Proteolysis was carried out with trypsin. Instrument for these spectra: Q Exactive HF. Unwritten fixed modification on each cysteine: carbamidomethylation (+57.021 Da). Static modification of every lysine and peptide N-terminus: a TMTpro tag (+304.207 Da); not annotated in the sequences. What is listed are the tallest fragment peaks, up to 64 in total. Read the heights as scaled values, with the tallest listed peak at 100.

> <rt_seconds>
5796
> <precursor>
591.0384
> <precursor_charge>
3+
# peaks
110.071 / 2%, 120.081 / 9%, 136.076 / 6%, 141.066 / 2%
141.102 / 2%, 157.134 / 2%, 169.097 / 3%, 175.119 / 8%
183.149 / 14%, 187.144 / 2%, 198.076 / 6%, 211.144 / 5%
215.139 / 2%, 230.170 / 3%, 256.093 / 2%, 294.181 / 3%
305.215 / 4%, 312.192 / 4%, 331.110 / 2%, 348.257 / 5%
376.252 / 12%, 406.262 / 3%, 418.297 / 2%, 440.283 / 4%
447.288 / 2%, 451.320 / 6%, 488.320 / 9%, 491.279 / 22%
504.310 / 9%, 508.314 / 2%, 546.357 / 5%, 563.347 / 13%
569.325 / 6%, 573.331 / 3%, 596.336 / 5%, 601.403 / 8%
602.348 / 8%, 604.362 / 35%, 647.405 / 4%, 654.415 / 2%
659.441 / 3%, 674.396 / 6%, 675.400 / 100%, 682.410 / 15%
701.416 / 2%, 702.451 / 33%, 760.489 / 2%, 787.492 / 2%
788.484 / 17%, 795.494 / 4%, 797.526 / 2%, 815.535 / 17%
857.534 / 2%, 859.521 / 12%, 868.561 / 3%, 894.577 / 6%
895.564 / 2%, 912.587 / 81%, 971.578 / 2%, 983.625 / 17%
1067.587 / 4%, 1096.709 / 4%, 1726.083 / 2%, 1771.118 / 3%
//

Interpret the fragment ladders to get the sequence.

Given a precursor m/z of 591.0384 and a charge of 3+, the neutral mass equals 1770.093 Da.

y series, C-terminal residue first, counted from water plus a proton (19.018):
y1 175.119: +156.101 = R
y ion 488.320: +313.201 = a stretch of undetermined residues
y ion 601.403: +113.083 = L/I
y ion 702.451: +101.048 = T
y ion 815.535: +113.084 = L/I
y ion 912.587: +97.052 = P
y ion 983.625: +71.038 = A
y ion 1096.709: +113.084 = L/I
Remaining mass between the last y ion and MH+: 674.39 = a stretch of undetermined residues

In the b series, reading runs from the N-terminus and begins at a proton (1.007):
b1 376.252: +375.245 = A with the terminal +304.21
b2 491.279: +115.027 = D
b3 604.362: +113.083 = L/I
b4 675.400: +71.038 = A
b5 788.484: +113.084 = L/I
b6 859.521: +71.037 = A

Together the steps give ADLALAPLTL[313.201]R, with each open stretch written as its mass. L stands for leucine or isoleucine, which have the same mass.

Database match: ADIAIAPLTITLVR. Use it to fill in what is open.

313.201: TLV, 313.200 by calculation
Calculated mass 1770.094 Da; observed 1770.093 Da.

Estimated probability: 0.99
Matched peaks: internal AP-CO 141.102 | internal AP 169.097 | y(1) 175.119 | internal PL-CO 183.149 | internal LT-CO 187.144 | internal PL 211.144 | internal LT 215.139 | internal PLT-H2O 294.181 | tag ion 305.215 | internal PLT 312.192 | a(1) 348.257 | b(1) 376.252 | y(4) 488.320 | b(2) 491.279 | y(5) 601.403 | b(3) 604.362 | a(4) 647.405 | b(4) 675.400 | y(6) 702.451 | a(5) 760.489 | b(5) 788.484 | y(7)-H2O 797.526 | y(7) 815.535 | b(6) 859.521 | y(8)-H2O 894.577 | y(8)-NH3 895.564 | y(8) 912.587 | y(9) 983.625 | y(10) 1096.709